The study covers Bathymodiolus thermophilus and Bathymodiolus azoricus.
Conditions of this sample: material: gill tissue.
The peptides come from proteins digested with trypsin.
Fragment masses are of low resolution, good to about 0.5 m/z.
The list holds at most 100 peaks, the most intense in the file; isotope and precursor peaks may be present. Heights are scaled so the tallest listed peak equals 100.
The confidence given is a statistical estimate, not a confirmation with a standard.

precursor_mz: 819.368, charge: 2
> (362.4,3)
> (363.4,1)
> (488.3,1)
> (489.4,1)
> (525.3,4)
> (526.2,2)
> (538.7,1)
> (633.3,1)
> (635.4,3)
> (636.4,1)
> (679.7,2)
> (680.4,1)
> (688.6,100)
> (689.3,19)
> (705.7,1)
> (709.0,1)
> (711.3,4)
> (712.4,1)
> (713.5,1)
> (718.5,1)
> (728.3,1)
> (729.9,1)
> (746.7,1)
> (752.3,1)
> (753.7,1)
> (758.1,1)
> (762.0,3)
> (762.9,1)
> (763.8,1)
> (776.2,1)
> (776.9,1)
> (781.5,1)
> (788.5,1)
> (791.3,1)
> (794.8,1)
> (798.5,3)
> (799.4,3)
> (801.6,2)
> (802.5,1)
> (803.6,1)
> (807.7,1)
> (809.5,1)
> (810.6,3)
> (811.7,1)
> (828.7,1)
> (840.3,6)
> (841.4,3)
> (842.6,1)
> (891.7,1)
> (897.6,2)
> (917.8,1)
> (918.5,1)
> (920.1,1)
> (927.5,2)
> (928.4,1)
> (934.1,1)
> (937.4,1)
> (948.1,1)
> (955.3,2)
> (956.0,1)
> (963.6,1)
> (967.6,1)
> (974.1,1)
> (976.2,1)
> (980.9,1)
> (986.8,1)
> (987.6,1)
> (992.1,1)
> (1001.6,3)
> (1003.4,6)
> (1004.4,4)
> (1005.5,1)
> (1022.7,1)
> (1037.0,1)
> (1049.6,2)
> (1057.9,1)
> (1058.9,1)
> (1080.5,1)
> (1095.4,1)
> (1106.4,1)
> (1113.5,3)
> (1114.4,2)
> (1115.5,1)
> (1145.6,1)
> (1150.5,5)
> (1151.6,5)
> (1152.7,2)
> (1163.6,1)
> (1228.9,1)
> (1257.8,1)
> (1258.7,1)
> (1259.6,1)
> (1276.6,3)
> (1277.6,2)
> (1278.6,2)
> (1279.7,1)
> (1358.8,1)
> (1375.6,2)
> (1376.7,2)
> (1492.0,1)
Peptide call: DFPQFYEWYSQK
Confidence: 99%
Lower-ranked matches: none close
Modifications: none; Calculated mass: 1636.7198 Da; Matched intensity: 61%; Bond coverage: 8 of 11; Neutral mass: 1636.721 Da
Peak labels: 362.4 [y(3)], 363.4 [y(3) 13C], 525.3 [y(4)], 635.4 [b(5)], 636.4 [b(5) 13C], 688.6 [y(10)^2], 711.3 [y(5)], 712.4 [y(5) 13C], 762.0 [y(11)^2], 798.5 [b(6)], 840.3 [y(6)], 841.4 [y(6) 13C], 927.5 [b(7)], 928.4 [b(7) 13C], 1003.4 [y(7)], 1004.4 [y(7) 13C], 1113.5 [b(8)], 1114.4 [b(8) 13C], 1150.5 [y(8)], 1276.6 [b(9)], 1277.6 [b(9) 13C], 1375.6 [y(10)]